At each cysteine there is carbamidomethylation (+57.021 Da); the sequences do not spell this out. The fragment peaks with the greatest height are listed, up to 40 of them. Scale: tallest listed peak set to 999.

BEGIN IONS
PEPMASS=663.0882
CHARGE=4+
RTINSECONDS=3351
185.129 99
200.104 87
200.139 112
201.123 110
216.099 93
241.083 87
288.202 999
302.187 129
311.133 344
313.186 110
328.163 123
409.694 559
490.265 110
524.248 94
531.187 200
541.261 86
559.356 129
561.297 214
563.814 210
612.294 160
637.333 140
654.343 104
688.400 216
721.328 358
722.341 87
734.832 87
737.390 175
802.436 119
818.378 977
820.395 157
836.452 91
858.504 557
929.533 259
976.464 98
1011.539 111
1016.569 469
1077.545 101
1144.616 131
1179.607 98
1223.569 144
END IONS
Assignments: b2 (200.104) | int TV (201.123) | y2 (288.202) | b3-NH3 (311.133) | b3 (328.163) | y7^2 (409.694) | y4 (490.265) | y10^2 (524.248) | int PCASD (531.187) | y5 (561.297) | y12-H2O^2 (612.294) | b6-NH3 (637.333) | y6 (721.328) | b7-H2O (737.390) | y7 (818.378) | b8-H2O (836.452) | y9 (976.464) | y12-H2O (1223.569)
Proposed peptides:
  QAQVNLTVVDKPDPPAGTPCASDIR 90%
Share of listed intensity explained: 58%
Bond coverage: 9 of 24
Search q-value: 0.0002
Protein: Myosin light chain kinase, smooth muscle (MYLK, Q15746)
Protein positions: 1320-1344
Observed mass: 2648.324 Da
Order not fixed by the main ion series: Q1-A2, V4-P15, G17-T18, S22-D23, I24-R25

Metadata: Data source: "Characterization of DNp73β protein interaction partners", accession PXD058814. Sample species: Homo sapiens. The sample: strain: Saos-2; material: cells; extract: co-immunoprecipitate. Digestion enzyme: trypsin. Instrument used: Q Exactive HF. Fragmentation used: HCD.